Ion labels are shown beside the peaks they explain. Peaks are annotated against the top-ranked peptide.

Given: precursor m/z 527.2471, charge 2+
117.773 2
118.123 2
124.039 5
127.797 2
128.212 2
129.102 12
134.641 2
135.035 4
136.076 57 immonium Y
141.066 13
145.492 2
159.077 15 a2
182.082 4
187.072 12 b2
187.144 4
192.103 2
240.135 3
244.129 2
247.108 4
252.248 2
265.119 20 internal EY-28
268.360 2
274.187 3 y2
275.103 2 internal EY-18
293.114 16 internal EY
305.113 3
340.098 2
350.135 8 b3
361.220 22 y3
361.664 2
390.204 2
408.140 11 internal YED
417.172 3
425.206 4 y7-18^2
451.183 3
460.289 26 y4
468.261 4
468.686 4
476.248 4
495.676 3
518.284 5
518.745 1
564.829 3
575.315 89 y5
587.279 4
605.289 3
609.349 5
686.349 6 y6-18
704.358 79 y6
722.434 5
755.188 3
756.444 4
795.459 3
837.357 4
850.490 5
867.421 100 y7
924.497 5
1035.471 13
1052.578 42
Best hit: GEYEDVSRV
Match probability: 99%
Mods: none
Chemical formula: C44H68N12O18
Theoretical neutral mass: 1052.4775 Da
Precursor mass error: +2.1 ppm
Explained intensity: 70%
Backbone bonds with an ion: 6 of 8
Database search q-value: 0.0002
Taxon: Homo sapiens
Precursor neutral mass: 1052.480 Da
Residues whose order the peaks leave open: G1-E2, R8-V9

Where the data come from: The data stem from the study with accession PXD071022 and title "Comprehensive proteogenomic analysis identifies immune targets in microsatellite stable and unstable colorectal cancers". In terms of species, the sample is from Homo sapiens. Sample conditions: material: primary tumor tissue (large intestine); clinical group: mucinous adenocarcinoma; extract: HLA class I peptides (W6/32 immunoprecipitation). Enzyme: none (no digestion step). Measurements were performed with Orbitrap Ascend as the instrument.